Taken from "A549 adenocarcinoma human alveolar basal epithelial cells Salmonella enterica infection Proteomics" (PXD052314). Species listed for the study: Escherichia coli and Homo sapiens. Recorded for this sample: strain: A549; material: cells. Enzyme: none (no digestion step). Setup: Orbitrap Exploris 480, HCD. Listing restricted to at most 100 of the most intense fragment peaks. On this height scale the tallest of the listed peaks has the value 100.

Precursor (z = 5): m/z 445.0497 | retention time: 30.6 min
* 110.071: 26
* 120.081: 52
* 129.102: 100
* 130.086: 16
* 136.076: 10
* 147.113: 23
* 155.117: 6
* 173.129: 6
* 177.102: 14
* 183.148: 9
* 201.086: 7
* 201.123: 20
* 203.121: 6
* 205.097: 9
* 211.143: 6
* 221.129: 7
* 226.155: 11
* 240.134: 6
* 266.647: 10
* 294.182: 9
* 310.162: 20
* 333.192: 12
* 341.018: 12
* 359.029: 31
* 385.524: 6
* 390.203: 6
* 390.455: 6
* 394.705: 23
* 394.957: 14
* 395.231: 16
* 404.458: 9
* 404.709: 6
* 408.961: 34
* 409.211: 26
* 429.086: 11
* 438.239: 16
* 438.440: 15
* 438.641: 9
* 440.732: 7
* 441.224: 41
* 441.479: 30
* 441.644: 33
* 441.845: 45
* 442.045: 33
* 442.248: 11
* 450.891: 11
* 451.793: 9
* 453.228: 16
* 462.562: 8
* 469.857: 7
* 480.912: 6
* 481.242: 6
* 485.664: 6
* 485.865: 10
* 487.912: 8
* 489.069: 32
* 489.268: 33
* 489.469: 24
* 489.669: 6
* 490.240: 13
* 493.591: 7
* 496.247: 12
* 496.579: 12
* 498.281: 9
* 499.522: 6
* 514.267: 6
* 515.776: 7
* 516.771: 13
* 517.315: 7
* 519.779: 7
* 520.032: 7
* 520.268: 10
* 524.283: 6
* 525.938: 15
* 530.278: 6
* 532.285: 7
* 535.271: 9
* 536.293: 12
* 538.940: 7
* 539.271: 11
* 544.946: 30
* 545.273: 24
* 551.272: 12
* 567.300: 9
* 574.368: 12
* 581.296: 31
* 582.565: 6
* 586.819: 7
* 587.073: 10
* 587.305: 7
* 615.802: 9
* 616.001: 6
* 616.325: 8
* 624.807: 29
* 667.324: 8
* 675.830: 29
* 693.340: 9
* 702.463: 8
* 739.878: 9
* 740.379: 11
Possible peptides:
1. KVMQKDSEKNMSIKKLWK (highly likely, 90%)
Modified residues: none
Elemental formula: C98H169N27O27S2
Calculated monoisotopic mass: 2220.2123 Da
Intensity explained: 24%
Bond coverage: 8 of 17
Protein match: 26S proteasome regulatory subunit 8 (PSMC5, P62195)
Protein positions: 389-406
Organism: Homo sapiens
Precursor neutral mass: 2220.212 Da
Residues whose order the peaks leave open: K1-K5, D6-S7, E8-N10, S12-I13, K15-L16
Identified fragments: y1-H2O at 129.102; y1-NH3 at 130.086; y1 at 147.113; b2-NH3 at 211.143; y2 at 333.192; b7²⁺ at 409.211; precursor-NH3⁵⁺ at 441.644; precursor-NH3⁵⁺+i at 441.845; precursor-NH3⁵⁺+2i at 442.045; precursor-NH3⁵⁺+3i at 442.248; y7²⁺ at 451.793; y8²⁺ at 517.315; y13³⁺ at 536.293; y4 at 574.368; y5 at 702.463